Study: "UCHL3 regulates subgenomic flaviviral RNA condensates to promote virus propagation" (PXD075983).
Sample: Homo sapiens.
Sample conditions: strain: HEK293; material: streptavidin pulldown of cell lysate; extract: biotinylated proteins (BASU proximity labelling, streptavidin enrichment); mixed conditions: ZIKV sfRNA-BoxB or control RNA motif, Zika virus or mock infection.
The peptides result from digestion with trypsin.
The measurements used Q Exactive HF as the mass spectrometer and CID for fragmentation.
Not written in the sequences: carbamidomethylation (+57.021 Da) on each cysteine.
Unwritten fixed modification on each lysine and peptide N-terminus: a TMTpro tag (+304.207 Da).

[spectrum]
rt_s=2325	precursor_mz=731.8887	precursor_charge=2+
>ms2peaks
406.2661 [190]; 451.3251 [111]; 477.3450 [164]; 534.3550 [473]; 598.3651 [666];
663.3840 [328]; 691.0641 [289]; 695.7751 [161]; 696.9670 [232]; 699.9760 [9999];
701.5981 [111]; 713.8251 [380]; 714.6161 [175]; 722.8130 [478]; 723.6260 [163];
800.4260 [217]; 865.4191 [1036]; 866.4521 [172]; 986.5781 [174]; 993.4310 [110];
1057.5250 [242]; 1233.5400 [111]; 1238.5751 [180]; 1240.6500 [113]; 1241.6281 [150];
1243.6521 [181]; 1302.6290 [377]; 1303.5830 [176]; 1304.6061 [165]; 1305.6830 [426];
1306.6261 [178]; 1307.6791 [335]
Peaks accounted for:
  406.2661 b1
  451.3251 y1
  534.3550 y2-CH4SO
  598.3651 y2
  663.3840 b4
  800.4260 y4
  865.4191 b6
  1057.5250 y7
Peptide matches:
- TAGESDM[Oxidation]K	secure
Modifications: oxidation on M7
Formula: C48[13C]14H105N11[15N]4O22S
Precursor error: -0.1 ppm
Matched intensity: 18%
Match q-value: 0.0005
Precursor neutral mass: 1461.763 Da